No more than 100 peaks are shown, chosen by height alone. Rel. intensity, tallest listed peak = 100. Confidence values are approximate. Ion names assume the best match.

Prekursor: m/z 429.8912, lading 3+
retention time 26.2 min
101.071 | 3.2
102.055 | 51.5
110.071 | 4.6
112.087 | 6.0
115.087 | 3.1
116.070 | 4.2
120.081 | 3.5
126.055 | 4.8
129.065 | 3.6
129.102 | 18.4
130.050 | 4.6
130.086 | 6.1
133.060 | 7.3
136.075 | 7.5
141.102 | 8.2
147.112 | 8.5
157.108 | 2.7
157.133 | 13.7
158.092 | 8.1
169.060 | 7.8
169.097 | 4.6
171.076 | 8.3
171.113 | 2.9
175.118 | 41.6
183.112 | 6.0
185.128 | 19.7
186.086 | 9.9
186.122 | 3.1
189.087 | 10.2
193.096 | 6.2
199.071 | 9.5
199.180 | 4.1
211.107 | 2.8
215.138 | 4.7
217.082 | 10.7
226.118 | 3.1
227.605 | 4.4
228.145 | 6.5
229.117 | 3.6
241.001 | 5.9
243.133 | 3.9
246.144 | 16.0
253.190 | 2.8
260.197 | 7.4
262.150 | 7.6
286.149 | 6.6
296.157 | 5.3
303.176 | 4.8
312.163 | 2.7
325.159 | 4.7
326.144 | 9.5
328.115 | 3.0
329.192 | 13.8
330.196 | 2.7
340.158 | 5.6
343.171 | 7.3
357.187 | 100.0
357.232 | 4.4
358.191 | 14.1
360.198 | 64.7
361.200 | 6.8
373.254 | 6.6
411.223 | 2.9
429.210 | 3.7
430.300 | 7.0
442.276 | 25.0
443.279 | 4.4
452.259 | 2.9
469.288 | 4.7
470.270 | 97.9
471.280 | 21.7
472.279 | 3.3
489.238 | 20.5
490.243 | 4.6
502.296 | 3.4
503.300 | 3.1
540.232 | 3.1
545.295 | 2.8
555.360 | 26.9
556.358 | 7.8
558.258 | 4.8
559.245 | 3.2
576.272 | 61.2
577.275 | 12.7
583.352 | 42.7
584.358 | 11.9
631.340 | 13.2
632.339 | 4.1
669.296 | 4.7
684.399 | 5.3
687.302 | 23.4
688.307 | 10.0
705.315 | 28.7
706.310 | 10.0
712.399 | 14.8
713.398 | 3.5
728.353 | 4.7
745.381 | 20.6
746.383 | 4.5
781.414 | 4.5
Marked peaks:
  175.12 y1
  303.18 y2
  360.20 y3
  489.24 y4
  576.27 y5
  705.32 y6
  228.15 b2
  357.19 b3
  470.27 b4
  583.35 b5
  712.40 b6
  157.11 y1-H2O
  158.09 y1-NH3
  286.15 y2-NH3
  343.17 y3-NH3
  558.26 y5-H2O
  559.25 y5-NH3
  687.30 y6-H2O
  340.16 b3-NH3
  452.26 b4-H2O
  781.41 b7-H2O
  329.19 a3
  442.28 a4
  555.36 a5
  684.40 a6
  186.09 GQ internal
  189.09 ES-CO internal
  199.07 ES-H2O internal
  215.14 EI-CO internal
  217.08 ES internal
  243.13 EI internal
  101.07 Imm-Q
  102.06 Imm-E
  112.09 Imm-R-NH3
  330.20 a3 isotope
  358.19 b3 isotope
  361.20 y3 isotope
  443.28 a4 isotope
  490.24 y4 isotope
  556.36 a5 isotope
  577.28 y5 isotope
  584.36 b5 isotope
  688.31 y6-H2O isotope
  713.40 b6 isotope
Shortlist:
- RAEILESEGQR (99%)
Formula: C52H90N18O20; Monoisotopic mass: 1286.6579 Da; Share of listed intensity explained: 69%; Backbone bonds with an ion: 9 of 10; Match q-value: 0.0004; Neutral mass: 1286.652 Da; Residues whose order the peaks leave open: R1-A2

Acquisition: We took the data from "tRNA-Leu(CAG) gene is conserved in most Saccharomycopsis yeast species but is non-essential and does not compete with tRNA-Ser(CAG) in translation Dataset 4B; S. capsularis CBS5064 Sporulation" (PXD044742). organism=Saccharomycopsis capsularis. Sample conditions: strain: CBS 5064; material: cells; treatment: sporulation conditions; medium: YM agar; time: 24 days at 25 °C. Protease: trypsin. Which instrument and fragmentation? Q Exactive and HCD.